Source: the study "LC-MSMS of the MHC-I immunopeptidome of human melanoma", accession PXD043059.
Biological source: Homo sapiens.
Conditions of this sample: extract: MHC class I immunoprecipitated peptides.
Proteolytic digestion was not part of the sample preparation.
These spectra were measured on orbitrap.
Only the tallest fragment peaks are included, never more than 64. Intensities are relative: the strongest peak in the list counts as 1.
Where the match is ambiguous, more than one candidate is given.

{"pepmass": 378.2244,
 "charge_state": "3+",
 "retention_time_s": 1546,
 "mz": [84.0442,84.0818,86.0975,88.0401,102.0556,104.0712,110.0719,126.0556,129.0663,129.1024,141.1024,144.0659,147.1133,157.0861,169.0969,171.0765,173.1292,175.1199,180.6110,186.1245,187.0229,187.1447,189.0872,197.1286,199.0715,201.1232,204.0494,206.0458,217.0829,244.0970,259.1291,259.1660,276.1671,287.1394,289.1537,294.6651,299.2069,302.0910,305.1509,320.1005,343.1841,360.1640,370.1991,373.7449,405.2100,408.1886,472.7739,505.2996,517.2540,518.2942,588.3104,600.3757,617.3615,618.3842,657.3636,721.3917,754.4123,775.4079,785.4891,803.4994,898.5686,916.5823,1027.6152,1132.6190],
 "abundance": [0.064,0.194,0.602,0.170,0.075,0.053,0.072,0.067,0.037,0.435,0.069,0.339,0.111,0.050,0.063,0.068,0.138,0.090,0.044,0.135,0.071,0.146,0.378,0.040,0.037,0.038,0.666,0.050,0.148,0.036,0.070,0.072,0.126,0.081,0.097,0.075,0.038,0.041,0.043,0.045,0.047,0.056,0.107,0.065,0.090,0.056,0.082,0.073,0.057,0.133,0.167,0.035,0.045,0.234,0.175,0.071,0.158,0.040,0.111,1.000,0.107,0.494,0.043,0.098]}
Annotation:
147.11 y1
505.30 y4
618.38 y5
373.74 y6^2
803.50 y7
916.58 y8
217.08 b2
129.10 y1-18
259.13 y2-17
600.38 y5-18
785.49 y7-18
898.57 y8-18
199.07 b2-18
88.04 a1
189.09 a2
186.12 internal-GK
299.21 internal-IGK
84.04 immonium E-18
84.08 immonium K-17
86.10 immonium L/I
102.06 immonium E
Interpretation: DTIGKLKTEK [firm, 99%]
PTMs: none
Elemental formula: C49H89N13O17
Monoisotopic mass: 1131.6499 Da
Precursor mass error: +1.3 ppm
Bonds covered: 6 of 9
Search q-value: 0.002
Protein match: Outer dense fiber protein 2 (ODF2, Q5BJF6)
Position in protein: 230-239
Order not shown by the fragments: D1-T2, K7-E9